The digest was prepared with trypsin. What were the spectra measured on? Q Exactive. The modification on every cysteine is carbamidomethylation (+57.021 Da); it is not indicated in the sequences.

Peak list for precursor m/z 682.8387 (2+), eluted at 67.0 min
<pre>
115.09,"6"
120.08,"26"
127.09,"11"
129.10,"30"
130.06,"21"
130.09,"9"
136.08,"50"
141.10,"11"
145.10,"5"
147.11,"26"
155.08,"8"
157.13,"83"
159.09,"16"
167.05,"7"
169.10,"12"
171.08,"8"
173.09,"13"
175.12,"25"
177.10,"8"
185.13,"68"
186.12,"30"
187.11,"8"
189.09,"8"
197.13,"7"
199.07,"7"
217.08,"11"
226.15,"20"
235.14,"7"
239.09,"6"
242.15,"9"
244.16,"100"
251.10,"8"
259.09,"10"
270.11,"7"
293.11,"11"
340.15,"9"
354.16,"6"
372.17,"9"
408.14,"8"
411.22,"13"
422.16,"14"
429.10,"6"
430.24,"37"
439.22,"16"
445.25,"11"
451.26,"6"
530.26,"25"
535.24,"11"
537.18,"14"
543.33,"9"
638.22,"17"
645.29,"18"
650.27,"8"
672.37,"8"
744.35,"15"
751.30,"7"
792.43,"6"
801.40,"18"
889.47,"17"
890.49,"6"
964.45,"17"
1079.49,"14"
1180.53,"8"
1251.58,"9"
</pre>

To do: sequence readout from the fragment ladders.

Precursor (2+) at m/z 682.8387: neutral mass 1363.663 Da.

From the C-terminus, the y series, with water plus one proton (19.018) as its origin:
y1 147.11: +128.09 = K
y2 244.16: +97.05 = P
y3 430.24: +186.08 = W
y4 543.33: +113.09 = L/I
y5 672.37: +129.04 = E
y6 801.40: +129.03 = E
y? 1251.58: +450.18 = a stretch of undetermined residues
MH+ minus the last y ion: 113.09 = L/I

Putting the steps together: L[450.18 Da]EELWPK. This is not a full sequence. L = Leu or Ile.

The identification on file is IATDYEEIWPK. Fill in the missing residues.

- ATDY: calculated 450.175, observed 450.18
Its calculated mass is 1363.666 Da, and the precursor gives 1363.663.

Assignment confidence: 0.99
Explained peaks:
| m/z | ion |
|---|---|
| 147.11 | y1 |
| 244.16 | y2 |
| 430.24 | y3 |
| 543.33 | y4 |
| 672.37 | y5 |
| 801.40 | y6 |
| 1251.58 | y10 |
| 185.13 | b2 |
| 129.10 | y1-H2O |
| 130.09 | y1-NH3 |
| 226.15 | y2-H2O |
| 157.13 | a2 |
| 145.10 | int(AT-CO) |
| 155.08 | int(AT-H2O) |
| 173.09 | int(AT) |
| 189.09 | int(TD-CO) |
| 199.07 | int(TD-H2O) |
| 217.08 | int(TD) |
| 259.09 | int(EE) |
| 293.11 | int(YE) |
| 354.16 | int(EEI-H2O) |
| 372.17 | int(EEI) |
| 408.14 | int(DYE) |
| 422.16 | int(YEE) |
| 535.24 | int(YEEI) |
| 537.18 | int(DYEE) |
| 136.08 | imm Y |
| 159.09 | imm W |